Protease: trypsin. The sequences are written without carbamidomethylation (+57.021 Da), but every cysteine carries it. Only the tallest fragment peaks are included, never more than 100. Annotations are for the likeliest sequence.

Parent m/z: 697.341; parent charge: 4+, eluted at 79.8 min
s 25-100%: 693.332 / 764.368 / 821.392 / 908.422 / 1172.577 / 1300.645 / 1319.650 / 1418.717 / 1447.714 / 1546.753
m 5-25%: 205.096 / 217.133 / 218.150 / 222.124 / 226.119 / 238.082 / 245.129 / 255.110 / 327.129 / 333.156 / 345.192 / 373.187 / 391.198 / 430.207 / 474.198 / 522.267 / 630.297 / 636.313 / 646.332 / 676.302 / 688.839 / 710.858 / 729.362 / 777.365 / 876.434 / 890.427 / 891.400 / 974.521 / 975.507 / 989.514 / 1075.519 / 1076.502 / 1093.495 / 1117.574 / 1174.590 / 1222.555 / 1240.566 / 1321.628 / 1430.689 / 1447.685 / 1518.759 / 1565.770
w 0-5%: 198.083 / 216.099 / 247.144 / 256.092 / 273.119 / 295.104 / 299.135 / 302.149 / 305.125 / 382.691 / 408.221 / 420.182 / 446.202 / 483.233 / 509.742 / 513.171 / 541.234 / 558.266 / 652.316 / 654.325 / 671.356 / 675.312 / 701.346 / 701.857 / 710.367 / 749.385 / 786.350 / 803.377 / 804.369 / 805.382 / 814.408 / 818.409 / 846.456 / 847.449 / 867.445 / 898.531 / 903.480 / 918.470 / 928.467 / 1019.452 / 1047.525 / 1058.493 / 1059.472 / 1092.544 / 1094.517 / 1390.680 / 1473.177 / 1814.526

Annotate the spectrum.
693.332	y6
1447.714	b13
821.392	y8
908.422	y9
1300.645	b12
764.368	y7
974.521	b9
205.096	internal FG
333.156	internal FGQ
217.133	internal PF-CO
1321.628	y13-H2O
636.313	y5
1222.555	y12-H2O
522.267	y4
1430.689	b13-NH3
430.207	b5
218.150	y2
1240.566	y12
226.119	b3
474.198	internal PDNF
345.192	a4
676.302	y6-NH3
1093.495	y11
373.187	b4
327.129	internal PDN
255.110	internal GQS-H2O
891.400	y9-NH3
391.198	y3-NH3
245.129	internal PF
408.221	y3
1058.493	y19^2
805.382	y22^3
216.099	internal QS
558.266	b6
1047.525	b20^2
818.409	b8
305.125	internal NW(+3.99)
804.369	y8-NH3
1019.452	y10-NH3
247.144	internal FV
483.233	internal RPDN
671.356	b7
446.202	y9-NH3^2
541.234	b6-NH3
302.149	internal GPF
382.691	y7^2
509.742	y10-H2O^2
654.325	b7-NH3
273.119	internal GQS

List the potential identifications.
1) AGPFGQLFRPDNFVFGQSGAGNNW(+3.99)AK 90%

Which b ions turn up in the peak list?
b3, b4, b5, b6, b7, b8, b9, b12, b13 and b20.

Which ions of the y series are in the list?
y2, y3, y4, y5, y6, y7, y8, y9, y11, y12, y19 and y22.

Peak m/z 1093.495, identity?
m/z 1093.495: y11, the last 11 residues (GQSGAGNNWAK), charge 1+.

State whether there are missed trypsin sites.
Zero missed sites.